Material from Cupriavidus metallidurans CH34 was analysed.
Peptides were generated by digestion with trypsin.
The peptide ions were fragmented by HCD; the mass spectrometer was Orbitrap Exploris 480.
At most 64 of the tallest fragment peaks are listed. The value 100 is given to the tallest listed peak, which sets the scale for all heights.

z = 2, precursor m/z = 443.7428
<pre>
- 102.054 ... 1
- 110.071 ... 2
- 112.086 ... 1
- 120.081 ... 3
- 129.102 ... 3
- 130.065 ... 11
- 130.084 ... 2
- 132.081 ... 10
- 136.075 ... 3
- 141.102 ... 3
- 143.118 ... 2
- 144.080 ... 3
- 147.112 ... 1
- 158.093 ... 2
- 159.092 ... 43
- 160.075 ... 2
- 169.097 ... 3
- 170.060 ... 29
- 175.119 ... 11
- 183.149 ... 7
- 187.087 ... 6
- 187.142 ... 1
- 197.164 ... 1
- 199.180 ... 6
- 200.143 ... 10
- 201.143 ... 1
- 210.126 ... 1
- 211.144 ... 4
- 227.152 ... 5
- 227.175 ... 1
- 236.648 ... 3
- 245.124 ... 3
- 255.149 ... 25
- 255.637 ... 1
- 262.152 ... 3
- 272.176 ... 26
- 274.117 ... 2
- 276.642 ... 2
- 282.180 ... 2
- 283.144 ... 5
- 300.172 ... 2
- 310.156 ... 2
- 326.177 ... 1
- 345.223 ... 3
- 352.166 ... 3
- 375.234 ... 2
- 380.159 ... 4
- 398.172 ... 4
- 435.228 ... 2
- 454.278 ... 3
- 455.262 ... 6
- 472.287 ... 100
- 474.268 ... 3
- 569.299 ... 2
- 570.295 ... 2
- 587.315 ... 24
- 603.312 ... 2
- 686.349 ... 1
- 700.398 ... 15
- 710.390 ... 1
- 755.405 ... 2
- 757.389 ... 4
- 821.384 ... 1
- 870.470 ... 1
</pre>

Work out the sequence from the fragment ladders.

Precursor at m/z 443.7428 and 2+, hence neutral mass 885.471 Da.

The y series goes from the C-terminus, and its starting value is water plus a proton (19.018):
y1 175.119: +156.101 = R
y2 262.152: +87.033 = S
y3 375.234: +113.082 = L/I
y4 472.287: +97.053 = P
y5 587.315: +115.028 = D
y6 700.398: +113.083 = L/I
The whole peptide (MH+) lies 186.08 above the last y ion, matching W

The sequence assigned to this spectrum is WLDPLSR, and its computed mass is 885.471 Da. Telling L from I takes more than these masses.

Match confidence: almost certain, 99%
Identified fragments: [(472.29, "y4"), (159.09, "imm. W"), (272.18, "a2"), (587.32, "y5"), (700.40, "y6"), (175.12, "y1"), (183.15, "int. PL-CO"), (455.26, "y4-NH3"), (211.14, "int. PL"), (236.65, "y4^2"), (454.28, "y4-H2O"), (245.12, "y2-NH3"), (262.15, "y2"), (375.23, "y3"), (158.09, "y1-NH3"), (300.17, "b2"), (569.30, "y5-H2O"), (435.23, "precursor-NH3^2"), (112.09, "imm. R-NH3")]